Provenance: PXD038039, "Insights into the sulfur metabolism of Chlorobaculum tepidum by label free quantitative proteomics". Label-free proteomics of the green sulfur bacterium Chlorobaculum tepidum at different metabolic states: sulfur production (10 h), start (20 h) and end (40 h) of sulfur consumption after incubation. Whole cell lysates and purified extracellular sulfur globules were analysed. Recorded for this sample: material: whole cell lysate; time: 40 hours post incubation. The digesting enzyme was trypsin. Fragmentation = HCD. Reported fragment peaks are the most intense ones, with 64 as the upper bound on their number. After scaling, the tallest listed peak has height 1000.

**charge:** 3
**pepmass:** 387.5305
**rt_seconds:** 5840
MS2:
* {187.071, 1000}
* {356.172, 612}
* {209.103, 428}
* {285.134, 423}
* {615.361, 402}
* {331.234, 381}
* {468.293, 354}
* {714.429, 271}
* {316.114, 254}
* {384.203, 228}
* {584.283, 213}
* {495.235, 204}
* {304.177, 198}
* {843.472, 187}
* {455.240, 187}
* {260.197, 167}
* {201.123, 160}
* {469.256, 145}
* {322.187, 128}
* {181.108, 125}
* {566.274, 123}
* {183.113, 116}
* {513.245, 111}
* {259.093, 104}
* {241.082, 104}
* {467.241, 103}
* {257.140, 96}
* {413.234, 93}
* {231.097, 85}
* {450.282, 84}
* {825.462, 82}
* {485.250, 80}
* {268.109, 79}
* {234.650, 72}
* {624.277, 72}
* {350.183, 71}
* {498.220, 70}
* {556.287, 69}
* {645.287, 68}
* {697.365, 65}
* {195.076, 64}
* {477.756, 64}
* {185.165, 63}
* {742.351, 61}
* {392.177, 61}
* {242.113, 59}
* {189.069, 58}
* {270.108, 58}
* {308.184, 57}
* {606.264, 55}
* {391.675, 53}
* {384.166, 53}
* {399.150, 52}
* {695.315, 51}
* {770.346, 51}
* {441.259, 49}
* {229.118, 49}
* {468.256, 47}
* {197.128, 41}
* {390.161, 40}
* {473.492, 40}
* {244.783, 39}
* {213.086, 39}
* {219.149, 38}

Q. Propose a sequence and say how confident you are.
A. MGEEVFHALK (prob. 99%)

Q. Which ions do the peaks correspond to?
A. int. FHA at 356.172; y5 at 615.361; y3 at 331.234; y4 at 468.293; y6 at 714.429; int. GEE at 316.114; int. VFH at 384.203; y7 at 843.472; int. VFHA at 455.240; y2 at 260.197; int. FHAL at 469.256; int. HAL at 322.187; int. EVFH at 513.245; y7-H2O^2 at 413.234; y4-H2O at 450.282; y7-H2O at 825.462; y4^2 at 234.650; y8-H2O^2 at 477.756; b2 at 189.069; y5^2 at 308.184

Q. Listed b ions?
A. b2.